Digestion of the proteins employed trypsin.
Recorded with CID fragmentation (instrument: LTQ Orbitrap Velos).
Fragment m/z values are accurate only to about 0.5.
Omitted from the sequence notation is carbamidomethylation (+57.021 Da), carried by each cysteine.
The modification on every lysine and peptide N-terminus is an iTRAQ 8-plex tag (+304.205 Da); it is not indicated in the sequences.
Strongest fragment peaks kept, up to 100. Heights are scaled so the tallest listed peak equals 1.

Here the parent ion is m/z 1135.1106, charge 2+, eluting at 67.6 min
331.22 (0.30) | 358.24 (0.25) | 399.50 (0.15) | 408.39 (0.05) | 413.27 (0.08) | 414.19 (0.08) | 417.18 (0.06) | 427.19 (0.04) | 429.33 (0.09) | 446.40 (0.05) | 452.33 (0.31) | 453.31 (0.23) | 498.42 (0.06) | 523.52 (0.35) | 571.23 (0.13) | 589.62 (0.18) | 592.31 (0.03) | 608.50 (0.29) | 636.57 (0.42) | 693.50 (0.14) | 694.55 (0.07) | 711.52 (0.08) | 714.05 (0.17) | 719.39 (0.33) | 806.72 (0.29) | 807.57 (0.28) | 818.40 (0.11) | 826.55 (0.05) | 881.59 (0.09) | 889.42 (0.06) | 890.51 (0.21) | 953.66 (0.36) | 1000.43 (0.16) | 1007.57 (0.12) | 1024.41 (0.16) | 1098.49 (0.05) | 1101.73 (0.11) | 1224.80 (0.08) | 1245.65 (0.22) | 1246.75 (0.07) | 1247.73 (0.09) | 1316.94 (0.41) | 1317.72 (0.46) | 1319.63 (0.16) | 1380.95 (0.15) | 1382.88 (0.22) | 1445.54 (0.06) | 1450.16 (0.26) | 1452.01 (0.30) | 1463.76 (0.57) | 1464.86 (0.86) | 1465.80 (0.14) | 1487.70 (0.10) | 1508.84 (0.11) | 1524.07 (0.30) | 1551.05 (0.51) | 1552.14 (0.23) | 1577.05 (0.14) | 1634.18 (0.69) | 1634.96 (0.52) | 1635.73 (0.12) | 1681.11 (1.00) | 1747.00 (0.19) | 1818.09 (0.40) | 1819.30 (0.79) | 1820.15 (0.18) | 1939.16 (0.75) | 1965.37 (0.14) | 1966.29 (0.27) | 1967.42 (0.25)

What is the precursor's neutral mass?
2268.207 Da, found by subtracting 1.00728 from the m/z and multiplying the difference by 2.

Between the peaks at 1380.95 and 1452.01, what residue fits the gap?
Peak-to-peak difference 71.06; matches alanine (A), residue mass 71.04.

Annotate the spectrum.
* 331.22 = y3
* 429.33 = y4-NH3
* 446.40 = y4
* 452.33 = b1
* 523.52 = b2
* 608.50 = a3
* 636.57 = b3
* 693.50 = b4
* 694.55 = b4 13C
* 719.39 = y7
* 806.72 = b5
* 818.40 = y8
* 889.42 = y9
* 953.66 = b6
* 1245.65 = y12
* 1246.75 = y12 13C
* 1316.94 = y13
* 1380.95 = b10
* 1452.01 = b11
* 1463.76 = y14
* 1551.05 = b12
* 1552.14 = b12 13C
* 1577.05 = y15
* 1634.18 = y16
* 1747.00 = y17
* 1818.09 = y18
* 1939.16 = b16

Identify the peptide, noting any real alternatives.
FALGIFAINEAVESGDVGR - confident

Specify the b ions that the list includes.
b1, b2, b3, b4, b5, b6, b10, b11, b12 and b16.

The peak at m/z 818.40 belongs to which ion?
That peak, m/z 818.40, is y8: the last 8 residues (VESGDVGR), charge 1+.

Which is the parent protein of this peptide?
IQ motif containing GTPase activating protein 1 (Iqgap1, A0A8I6AJK7, Rattus norvegicus), residues 742 to 760.